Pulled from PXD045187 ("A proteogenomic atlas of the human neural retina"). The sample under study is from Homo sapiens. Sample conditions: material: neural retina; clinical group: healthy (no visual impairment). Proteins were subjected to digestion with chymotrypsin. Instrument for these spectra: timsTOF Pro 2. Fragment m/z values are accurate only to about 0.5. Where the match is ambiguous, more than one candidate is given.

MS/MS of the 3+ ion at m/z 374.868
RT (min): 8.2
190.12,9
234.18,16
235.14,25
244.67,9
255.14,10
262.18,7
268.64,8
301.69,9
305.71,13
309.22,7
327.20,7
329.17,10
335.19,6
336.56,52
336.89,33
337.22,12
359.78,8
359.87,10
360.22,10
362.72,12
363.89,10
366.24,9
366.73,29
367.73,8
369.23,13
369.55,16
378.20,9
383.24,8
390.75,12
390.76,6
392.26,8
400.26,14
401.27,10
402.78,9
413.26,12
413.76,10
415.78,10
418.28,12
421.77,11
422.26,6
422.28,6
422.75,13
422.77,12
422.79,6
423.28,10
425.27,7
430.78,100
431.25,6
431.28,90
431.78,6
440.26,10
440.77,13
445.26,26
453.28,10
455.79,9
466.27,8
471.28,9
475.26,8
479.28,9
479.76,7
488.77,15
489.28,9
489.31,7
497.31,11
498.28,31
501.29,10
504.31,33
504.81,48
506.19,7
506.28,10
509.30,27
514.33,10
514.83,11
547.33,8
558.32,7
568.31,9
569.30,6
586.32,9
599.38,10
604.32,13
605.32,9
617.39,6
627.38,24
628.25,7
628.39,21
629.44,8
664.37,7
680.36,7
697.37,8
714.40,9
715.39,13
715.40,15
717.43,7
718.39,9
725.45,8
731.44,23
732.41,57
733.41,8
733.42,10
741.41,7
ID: DFKDRVQSK
Assignment confidence: almost certain
Modifications: none | Formula: C48H79N15O16 | Calculated monoisotopic mass: 1121.5829 Da | Intensity explained: 27% | Cleavages seen: 6 of 8 | Protein: Microtubule-associated protein tau (MAPT, P10636) | Residues: 662-670 | Protein's organism: Homo sapiens | Specificity: one end was not made by the enzyme
Ions assigned: y2 at 234.18, y5 at 617.39, y5^2+ at 309.22, y6 at 732.41, y6^2+ at 366.73, y7^2+ at 430.78, y8^2+ at 504.31, y8^3+ at 336.56, b4 at 506.28, b7^2+ at 445.26, b8^2+ at 488.77, a2 at 235.14, y6 M+1 at 733.41